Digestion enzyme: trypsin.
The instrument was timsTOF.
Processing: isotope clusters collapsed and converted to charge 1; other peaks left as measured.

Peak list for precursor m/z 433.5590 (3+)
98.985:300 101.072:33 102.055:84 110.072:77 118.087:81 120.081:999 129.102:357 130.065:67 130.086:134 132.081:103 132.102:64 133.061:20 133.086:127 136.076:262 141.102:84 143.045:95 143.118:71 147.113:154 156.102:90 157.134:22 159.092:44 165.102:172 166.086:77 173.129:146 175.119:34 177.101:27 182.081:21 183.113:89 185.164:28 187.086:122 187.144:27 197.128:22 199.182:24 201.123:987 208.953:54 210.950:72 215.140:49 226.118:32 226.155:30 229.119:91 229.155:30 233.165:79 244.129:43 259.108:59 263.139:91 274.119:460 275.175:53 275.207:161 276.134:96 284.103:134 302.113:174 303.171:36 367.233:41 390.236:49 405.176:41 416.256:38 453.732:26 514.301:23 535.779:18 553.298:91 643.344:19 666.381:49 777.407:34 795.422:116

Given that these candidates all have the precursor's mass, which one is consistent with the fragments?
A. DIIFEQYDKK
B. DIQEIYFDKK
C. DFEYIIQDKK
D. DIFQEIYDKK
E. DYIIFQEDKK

The answer is D. Looking at matched b and y ions, we get 6 for A, 5 for B, 3 for C, 8 for D and 3 for E.

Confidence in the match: 99%
Peak annotations: 147.113 [y1] | 275.207 [y2] | 390.236 [y3] | 553.298 [y4] | 666.381 [y5] | 795.422 [y6] | 535.779 [y8++] | 229.119 [b2] | 129.102 [y1-H2O] | 130.086 [y1-NH3] | 777.407 [y6-H2O] | 453.732 [y7-NH3++] | 201.123 [a2] | 244.129 [int. DK] | 276.134 [int. FQ] | 405.176 [int. FQE] | 101.072 [imm(Q)] | 102.055 [imm(E)] | 120.081 [imm(F)] | 136.076 [imm(Y)]